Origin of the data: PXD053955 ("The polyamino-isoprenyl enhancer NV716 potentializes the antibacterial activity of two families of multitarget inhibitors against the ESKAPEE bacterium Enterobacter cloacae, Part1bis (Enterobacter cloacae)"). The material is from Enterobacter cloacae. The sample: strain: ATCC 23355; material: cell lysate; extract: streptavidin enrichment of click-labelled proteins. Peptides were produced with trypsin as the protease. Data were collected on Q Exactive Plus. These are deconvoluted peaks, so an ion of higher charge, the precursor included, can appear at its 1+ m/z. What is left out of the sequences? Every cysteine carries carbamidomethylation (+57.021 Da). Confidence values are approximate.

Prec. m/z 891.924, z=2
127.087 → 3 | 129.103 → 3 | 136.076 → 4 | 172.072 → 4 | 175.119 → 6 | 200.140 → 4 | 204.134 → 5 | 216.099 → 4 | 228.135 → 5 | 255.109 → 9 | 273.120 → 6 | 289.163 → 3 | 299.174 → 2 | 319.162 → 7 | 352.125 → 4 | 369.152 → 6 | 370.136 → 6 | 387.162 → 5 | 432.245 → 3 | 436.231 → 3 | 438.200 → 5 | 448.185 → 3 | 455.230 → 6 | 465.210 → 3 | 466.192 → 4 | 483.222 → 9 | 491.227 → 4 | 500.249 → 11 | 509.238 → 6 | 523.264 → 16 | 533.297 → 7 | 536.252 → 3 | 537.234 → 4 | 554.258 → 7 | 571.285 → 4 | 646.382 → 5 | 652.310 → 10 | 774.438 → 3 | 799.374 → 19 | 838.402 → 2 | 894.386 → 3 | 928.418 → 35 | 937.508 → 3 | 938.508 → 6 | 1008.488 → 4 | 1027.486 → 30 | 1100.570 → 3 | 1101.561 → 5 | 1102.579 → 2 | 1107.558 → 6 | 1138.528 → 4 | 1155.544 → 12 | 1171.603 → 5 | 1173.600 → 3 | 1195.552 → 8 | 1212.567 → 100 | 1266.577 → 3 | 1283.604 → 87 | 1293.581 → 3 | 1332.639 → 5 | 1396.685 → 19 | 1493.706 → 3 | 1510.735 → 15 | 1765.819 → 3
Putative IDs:
#1 NGTNLAGQVEFESFNR - 0.99
Modified residues: none
Cleavages seen: 14 of 15
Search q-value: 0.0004
Protein match: RNA polymerase-associated protein RapA (rapA, A0AB37VL57)
Measured neutral mass: 1781.833 Da
Residues whose order the peaks leave open: N1-G2
Assignments:
172.072: b2
175.119: y1
200.140: internal NL-CO
216.099: internal TN
228.135: internal NL
255.109: b3-H2O
273.120: b3
289.163: y2
299.174: internal NLA
369.152: b4-H2O
370.136: b4-NH3
387.162: b4
436.231: y3
483.222: b5-NH3
500.249: b5
523.264: y4
554.258: b6-NH3
571.285: b6
652.310: y5
799.374: y6
838.402: b9-NH3
928.418: y7
1027.486: y8
1138.528: y9-NH3
1155.544: y9
1212.567: y10
1266.577: y11-NH3
1283.604: y11
1396.685: y12
1493.706: y13-NH3
1510.735: y13